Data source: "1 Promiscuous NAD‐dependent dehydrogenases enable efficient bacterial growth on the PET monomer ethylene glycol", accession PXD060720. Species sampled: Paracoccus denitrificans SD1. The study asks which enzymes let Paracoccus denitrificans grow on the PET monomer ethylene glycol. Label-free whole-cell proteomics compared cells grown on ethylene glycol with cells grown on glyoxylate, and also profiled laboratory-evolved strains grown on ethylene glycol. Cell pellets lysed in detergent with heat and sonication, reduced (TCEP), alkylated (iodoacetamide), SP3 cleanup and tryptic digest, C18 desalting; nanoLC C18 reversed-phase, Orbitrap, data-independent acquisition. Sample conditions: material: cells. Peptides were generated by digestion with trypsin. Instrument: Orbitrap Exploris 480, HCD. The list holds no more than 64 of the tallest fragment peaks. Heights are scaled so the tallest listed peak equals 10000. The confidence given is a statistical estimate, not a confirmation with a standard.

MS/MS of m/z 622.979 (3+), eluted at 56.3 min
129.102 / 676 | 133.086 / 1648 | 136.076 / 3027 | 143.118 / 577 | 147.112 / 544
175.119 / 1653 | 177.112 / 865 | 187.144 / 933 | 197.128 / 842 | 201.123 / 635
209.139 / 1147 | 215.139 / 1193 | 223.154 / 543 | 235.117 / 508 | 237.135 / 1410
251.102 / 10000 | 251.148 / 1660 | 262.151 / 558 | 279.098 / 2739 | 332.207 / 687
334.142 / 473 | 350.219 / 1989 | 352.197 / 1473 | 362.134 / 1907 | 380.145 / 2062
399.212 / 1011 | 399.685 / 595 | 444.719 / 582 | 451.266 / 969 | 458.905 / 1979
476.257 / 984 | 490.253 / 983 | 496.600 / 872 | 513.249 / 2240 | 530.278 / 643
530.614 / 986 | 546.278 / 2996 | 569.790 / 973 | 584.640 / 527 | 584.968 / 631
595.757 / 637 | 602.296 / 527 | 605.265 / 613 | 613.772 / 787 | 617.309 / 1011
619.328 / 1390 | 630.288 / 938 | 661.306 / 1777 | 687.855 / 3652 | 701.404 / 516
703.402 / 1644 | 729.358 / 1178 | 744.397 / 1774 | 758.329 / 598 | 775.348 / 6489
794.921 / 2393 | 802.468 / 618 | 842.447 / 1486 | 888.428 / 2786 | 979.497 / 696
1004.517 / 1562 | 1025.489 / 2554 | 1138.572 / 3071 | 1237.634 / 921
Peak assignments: 136.08: imm Y, 175.12: y1, 187.14: int. TL-CO, 197.13: int. TL-H2O, 209.14: int. HV-CO, 215.14: int. TL, 223.15: int. LH-CO, 237.14: int. HV, 251.10: a2, 251.15: int. LH, 262.15: y2, 279.10: b2, 350.22: int. LHV, 352.20: int. TLH, 362.13: b3-H2O, 380.15: b3, 399.21: y3, 444.72: y7^2+, 451.27: int. TLHV, 490.25: b8^2+, 496.60: y12^3+, 513.25: y8^2+, 546.28: y4, 569.79: y9^2+, 584.64: y14^3+, 602.30: a5, 617.31: parent-NH3^3+, 619.33: y10^2+, 630.29: b5, 661.31: y5, 687.86: y11^2+, 729.36: b6, 744.40: y12^2+, 775.35: y6, 794.92: y13^2+, 842.45: b7, 888.43: y7, 979.50: b8, 1025.49: y8, 1138.57: y9, 1237.63: y10
Leading candidate: DYTLHVLHINDFHSR
Certainty: 99%
Theoretical neutral mass: 1865.9173 Da; Matched intensity: 80%; Backbone bonds with an ion: 14 of 14; Protein's organism: Paracoccus denitrificans; Neutral mass: 1865.915 Da; Specificity: one end was not made by the enzyme; Residues whose order the peaks leave open: none